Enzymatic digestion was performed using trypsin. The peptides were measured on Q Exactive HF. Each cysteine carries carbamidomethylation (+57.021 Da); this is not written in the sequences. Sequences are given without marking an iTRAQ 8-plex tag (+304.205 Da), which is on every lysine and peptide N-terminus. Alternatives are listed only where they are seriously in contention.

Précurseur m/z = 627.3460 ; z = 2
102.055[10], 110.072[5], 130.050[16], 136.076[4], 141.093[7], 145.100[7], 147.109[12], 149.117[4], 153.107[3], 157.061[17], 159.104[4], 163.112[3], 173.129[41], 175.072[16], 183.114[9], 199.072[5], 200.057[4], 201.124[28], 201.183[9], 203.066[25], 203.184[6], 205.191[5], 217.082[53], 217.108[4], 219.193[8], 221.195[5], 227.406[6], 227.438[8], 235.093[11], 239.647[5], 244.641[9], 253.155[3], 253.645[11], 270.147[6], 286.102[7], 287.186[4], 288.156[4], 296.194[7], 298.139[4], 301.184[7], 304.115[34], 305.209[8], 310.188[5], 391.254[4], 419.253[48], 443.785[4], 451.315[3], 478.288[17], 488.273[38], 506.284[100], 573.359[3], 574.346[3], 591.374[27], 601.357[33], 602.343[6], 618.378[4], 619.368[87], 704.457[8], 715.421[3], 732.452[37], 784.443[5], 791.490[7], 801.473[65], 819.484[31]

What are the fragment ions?
235.093 y2; 419.253 b1; 506.284 b2; 619.368 b3; 732.452 b4; 819.484 b5; 102.055 y1-H2O; 217.082 y2-H2O; 304.115 y3-H2O; 488.273 b2-H2O; 601.357 b3-H2O; 602.343 b3-NH3; 715.421 b4-NH3; 801.473 b5-H2O; 391.254 a1; 478.288 a2; 591.374 a3; 704.457 a4; 791.490 a5; 173.129 internal SL-CO; 175.072 internal SD-CO; 183.114 internal SL-H2O; 201.124 internal SL; 203.066 internal SD; 288.156 internal SLS; 305.209 tag ion

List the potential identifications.
1) NSLLSLSDT (prob. 98%)

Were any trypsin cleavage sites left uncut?
There are none.